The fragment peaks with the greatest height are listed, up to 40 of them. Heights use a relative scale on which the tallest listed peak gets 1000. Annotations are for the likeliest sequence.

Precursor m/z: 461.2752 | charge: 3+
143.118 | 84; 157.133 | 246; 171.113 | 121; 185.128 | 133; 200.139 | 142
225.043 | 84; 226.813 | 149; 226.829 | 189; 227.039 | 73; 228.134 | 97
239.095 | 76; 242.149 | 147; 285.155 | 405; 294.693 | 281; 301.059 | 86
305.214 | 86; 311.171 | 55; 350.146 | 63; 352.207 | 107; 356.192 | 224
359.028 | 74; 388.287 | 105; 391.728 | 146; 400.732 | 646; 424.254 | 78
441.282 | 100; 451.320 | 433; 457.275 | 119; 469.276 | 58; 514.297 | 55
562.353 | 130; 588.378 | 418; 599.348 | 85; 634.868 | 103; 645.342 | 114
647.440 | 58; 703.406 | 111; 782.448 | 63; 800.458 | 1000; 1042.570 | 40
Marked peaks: 451.320 = y1 +K[TMTpro]; 588.378 = y2 +H; 294.693 = y2 2+; 703.406 = y3 +D; 352.207 = y3 2+; 800.458 = y4 +P; 400.732 = y4 2+; 457.275 = y5 2+ +I; 514.297 = y6 2+ +N; 599.348 = y8 2+ +GI; 634.868 = y9 2+ +A; 185.128 = b2 +IA; 242.149 = b3 +G; 469.276 = b5 +IN; 782.448 = y4-H2O; 391.728 = y4-H2O 2+; 157.133 = a2; 441.282 = a5; 143.118 = int(GI-CO); 171.113 = int(GI); 200.139 = int(IN-CO); 228.134 = int(IN); 285.155 = int(GIN); 350.146 = int(PDH); 356.192 = int(AGIN); 305.214 = tag ion
Suggested sequence: IAGINIPDHK[TMTpro]
Chance of being right: 0.99
Elemental formula: C56[13C]7H105N15[15N]2O17; Calculated monoisotopic mass: 1380.8050 Da; Precursor error: -0.9 ppm; Intensity explained: 81%; Bond coverage: 9 of 9; Measured neutral mass: 1380.804 Da; Residues whose order the peaks leave open: none

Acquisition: Proteolysis: trypsin. The spectra were recorded on Orbitrap Fusion Lumos.